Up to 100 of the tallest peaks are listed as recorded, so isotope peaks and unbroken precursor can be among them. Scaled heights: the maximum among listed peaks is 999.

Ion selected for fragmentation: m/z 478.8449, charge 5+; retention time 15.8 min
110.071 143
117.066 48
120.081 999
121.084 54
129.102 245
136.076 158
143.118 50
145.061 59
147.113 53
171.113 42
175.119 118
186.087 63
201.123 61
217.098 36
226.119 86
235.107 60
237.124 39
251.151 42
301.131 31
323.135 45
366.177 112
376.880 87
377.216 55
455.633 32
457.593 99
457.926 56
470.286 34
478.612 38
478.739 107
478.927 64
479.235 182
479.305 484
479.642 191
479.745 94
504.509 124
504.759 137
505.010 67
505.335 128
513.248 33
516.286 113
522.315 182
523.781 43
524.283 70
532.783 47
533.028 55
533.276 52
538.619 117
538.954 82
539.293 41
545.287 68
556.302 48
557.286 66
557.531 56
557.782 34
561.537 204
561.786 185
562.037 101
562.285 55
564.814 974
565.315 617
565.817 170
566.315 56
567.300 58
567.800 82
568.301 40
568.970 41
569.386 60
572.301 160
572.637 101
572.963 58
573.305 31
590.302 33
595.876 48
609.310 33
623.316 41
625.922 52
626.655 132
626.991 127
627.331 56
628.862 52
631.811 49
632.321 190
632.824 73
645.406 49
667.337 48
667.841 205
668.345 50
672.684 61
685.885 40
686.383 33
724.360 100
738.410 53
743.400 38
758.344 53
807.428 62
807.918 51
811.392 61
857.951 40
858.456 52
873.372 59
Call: FDLHYTGADNKPHRPVMVHR
Posterior probability: 0.99
Other candidates: -
Modifications: none | Theoretical neutral mass: 2389.1862 Da | Bonds covered: 10 of 19 | Order taken from the database: F1-H4, G7-A8, H13-R14, P15-H19
What each peak is: y1+ 175.119 | y6+ 738.410 | y8++ 516.286 | y9++ 564.814 | y9+++ 376.880 | y10++ 628.862 | y11++ 685.885 | y11+++ 457.593 | y12++ 743.400 | y14++ 807.428 | y14+++ 538.619 | y15++ 857.951 | y15+++ 572.301 | y16+++ 626.655 | b4+ 513.248 | y9-NH3++ 556.302 | a2+ 235.107 | int LH 251.151 | int HY 301.131 | int DLH 366.177 | imm H 110.071 | imm F 120.081 | imm Y 136.076 | imm F isotope 121.084 | y9+++ isotope 377.216 | y11+++ isotope 457.926 | y14+++ isotope 538.954 | y14+++ 2nd isotope 539.293 | y9++ isotope 565.315 | y9++ 2nd isotope 565.817 | y9++ 3rd isotope 566.315 | y15+++ isotope 572.637 | y16+++ isotope 626.991 | y16+++ 2nd isotope 627.331 | y11++ isotope 686.383 | y15++ isotope 858.456

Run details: The sample comes from Akkermansia muciniphila ATCC BAA-835. Protease used: trypsin. Spectra were recorded on Orbitrap Exploris 480 using HCD fragmentation.